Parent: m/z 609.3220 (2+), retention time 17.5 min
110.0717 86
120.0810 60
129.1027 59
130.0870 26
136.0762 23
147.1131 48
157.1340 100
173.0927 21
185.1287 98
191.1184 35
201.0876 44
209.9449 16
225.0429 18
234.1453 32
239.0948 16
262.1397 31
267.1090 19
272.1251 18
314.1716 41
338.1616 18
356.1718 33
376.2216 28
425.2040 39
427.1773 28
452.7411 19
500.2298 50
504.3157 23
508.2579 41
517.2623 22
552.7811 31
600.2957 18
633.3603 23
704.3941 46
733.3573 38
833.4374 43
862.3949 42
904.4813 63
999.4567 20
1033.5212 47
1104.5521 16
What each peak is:
| m/z | ion |
|---|---|
| 147.1131 | y1 +K |
| 234.1453 | y2 +S |
| 376.2216 | y4 +AA |
| 504.3157 | y5 +K |
| 633.3603 | y6 +E |
| 704.3941 | y7 +A |
| 833.4374 | y8 +E |
| 904.4813 | y9 +A |
| 452.7411 | y9++ |
| 1033.5212 | y10 +E |
| 517.2623 | y10++ |
| 1104.5521 | y11 +A |
| 552.7811 | y11++ |
| 185.1287 | b2 +LA |
| 314.1716 | b3 +E |
| 129.1027 | y1-H2O |
| 130.0870 | y1-NH3 |
| 508.2579 | y10-H2O++ |
| 157.1340 | a2 |
| 173.0927 | int AE-CO |
| 201.0876 | int AE |
| 272.1251 | int AEA |
Best hit: LAEAEAEKAASK
How sure: 0.99
PTMs: none; Theoretical neutral mass: 1216.6299 Da; Error: -0.4 ppm; Species: Clostridioides difficile; Neutral mass: 1216.629 Da; Residues whose order the peaks leave open: none

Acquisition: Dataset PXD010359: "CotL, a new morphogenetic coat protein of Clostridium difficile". The sample was obtained from Clostridioides difficile 630. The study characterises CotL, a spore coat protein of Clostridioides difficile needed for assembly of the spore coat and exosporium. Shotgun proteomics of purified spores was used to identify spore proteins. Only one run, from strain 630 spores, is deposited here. Experimental condition: strain: 630; material: spores; extract: total spore proteins, urea 8 M. Cleavage enzyme: trypsin. The instrument in this experiment was Q Exactive HF; ions were fragmented by HCD.